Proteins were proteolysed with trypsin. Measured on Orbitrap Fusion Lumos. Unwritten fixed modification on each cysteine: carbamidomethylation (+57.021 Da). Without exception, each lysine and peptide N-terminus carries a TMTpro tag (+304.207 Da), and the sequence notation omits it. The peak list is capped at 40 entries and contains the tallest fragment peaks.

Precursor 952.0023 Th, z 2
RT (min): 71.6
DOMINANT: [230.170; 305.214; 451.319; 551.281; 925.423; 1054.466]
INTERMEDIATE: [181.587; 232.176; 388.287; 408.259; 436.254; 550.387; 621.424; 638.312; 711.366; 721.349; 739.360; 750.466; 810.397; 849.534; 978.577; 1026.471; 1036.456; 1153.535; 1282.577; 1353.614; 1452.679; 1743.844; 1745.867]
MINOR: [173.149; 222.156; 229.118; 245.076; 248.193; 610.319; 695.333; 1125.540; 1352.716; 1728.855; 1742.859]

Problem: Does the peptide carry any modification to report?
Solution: Yes. The peptide carries the following: deamidation on N6.

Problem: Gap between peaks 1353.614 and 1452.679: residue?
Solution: The distance between the peaks is 99.065, which fits the residue mass of valine (V), 99.068.

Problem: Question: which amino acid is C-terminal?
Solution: Lysine, written K.

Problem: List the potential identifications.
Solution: MDSTAN(deam)EVEAVK
Posterior probability: 99%

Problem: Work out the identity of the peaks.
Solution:
- 451.319: y1
- 925.423: b6
- 1054.466: b7
- 551.281: b2
- 305.214: tag ion
- 621.424: y3
- 1282.577: b9
- 436.254: b1
- 1153.535: b8
- 739.360: b4
- 550.387: y2
- 638.312: b3
- 1353.614: b10
- 750.466: y4
- 1026.471: a7
- 408.259: a1
- 810.397: b5
- 721.349: b4-H2O
- 849.534: y5
- 711.366: a4
- 1452.679: b11
- 1036.456: b7-H2O
- 978.577: y6
- 610.319: a3
- 245.076: N(deam)E internal
- 229.118: EV internal
- 1125.540: a8
- 1352.716: y10

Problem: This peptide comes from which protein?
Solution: Protein disulfide-isomerase (P4hb, P09103), residues 427 to 438.

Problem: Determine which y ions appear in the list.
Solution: y1, y2, y3, y4, y5, y6 and y10.